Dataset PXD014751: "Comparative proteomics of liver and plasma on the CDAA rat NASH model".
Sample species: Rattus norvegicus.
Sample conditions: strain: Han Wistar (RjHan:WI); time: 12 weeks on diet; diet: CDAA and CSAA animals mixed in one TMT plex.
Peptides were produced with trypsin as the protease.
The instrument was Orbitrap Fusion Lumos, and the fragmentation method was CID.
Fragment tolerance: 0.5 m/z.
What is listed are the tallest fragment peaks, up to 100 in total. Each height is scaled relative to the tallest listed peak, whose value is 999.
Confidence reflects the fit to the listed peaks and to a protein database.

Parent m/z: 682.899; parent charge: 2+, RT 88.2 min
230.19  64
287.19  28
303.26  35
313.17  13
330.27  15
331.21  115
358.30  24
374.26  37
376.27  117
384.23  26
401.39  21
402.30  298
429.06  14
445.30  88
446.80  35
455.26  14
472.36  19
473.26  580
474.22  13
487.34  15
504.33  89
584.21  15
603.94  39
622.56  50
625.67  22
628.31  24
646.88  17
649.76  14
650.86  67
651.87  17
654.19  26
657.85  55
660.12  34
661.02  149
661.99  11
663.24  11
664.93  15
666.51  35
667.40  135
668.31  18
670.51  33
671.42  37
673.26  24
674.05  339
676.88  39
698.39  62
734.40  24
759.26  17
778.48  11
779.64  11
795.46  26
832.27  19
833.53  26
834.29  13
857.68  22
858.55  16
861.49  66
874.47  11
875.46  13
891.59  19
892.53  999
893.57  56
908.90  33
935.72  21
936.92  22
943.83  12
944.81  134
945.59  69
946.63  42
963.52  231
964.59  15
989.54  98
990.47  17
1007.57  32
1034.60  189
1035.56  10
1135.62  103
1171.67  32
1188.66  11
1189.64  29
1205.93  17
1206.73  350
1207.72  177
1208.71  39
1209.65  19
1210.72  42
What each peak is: a1+ (303.26) | b1+ (331.21) | y1-H2O+ (358.30) | a2+ (374.26) | y1+ (376.27) | b2-H2O+ (384.23) | b2+ (402.30) | a3+ (445.30) | y5++ (446.80) | b3+ (473.26) | b3+ 13C (474.22) | y2+ (504.33) | y3+ (667.40) | y3+ 13C (668.31) | a5+ (670.51) | parent-H2O++ (674.05) | b5+ (698.39) | y4+ (795.46) | a6+ (833.53) | b6+ (861.49) | y5+ (892.53) | y5+ 13C (893.57) | y6+ (963.52) | y6+ 13C (964.59) | b7+ (989.54) | b7+ 13C (990.47) | y7+ (1034.60) | y7+ 13C (1035.56)
Match: (+229.16)-TAAPQYQK(+229.16)
Estimated confidence: 99%
Other contenders: none found
PTMs: a TMT 6/10/11-plex tag on the N-terminus and a TMT 6/10/11-plex tag on K8 | Theoretical neutral mass: 1363.7865 Da | Intensity explained: 63% | Precursor neutral mass: 1363.783 Da | Termini: one end was not made by the enzyme